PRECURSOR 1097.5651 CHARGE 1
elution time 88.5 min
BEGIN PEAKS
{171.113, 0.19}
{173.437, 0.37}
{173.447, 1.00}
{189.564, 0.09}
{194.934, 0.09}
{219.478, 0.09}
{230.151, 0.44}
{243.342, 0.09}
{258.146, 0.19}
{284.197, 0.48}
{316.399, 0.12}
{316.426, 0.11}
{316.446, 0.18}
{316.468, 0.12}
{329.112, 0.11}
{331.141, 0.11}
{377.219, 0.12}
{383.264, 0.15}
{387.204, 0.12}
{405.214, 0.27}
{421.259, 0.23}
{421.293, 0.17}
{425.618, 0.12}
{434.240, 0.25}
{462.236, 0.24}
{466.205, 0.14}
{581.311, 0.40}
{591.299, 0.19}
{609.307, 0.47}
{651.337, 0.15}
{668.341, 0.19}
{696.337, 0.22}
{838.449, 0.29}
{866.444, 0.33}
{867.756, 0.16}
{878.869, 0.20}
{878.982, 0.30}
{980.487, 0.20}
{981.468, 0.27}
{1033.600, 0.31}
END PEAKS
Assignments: 258.15 (b2 +KE), 405.21 (b3 +F), 462.24 (b4 +G), 609.31 (b5 +F), 696.34 (b6 +S), 866.44 (b8 +GL), 980.49 (b9 +N), 591.30 (b5-H2O), 230.15 (a2), 377.22 (a3), 434.24 (a4), 581.31 (a5), 668.34 (a6), 838.45 (a8)
Call: KEFGFSGLNV, probability 99%
Formula: C51H76N12O15; Share of listed intensity explained: 41%; Backbone bonds with an ion: 7 of 9; Observed mass: 1096.558 Da; Order not fixed by the main ion series: K1-E2, G7-L8

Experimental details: The material is from Homo sapiens. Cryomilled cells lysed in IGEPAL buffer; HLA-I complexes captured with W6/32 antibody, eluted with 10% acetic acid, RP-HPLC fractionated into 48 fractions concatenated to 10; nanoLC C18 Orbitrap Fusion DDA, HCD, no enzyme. Keep in mind that nobody digested this sample with a protease before measuring it. Instrument: Orbitrap Fusion.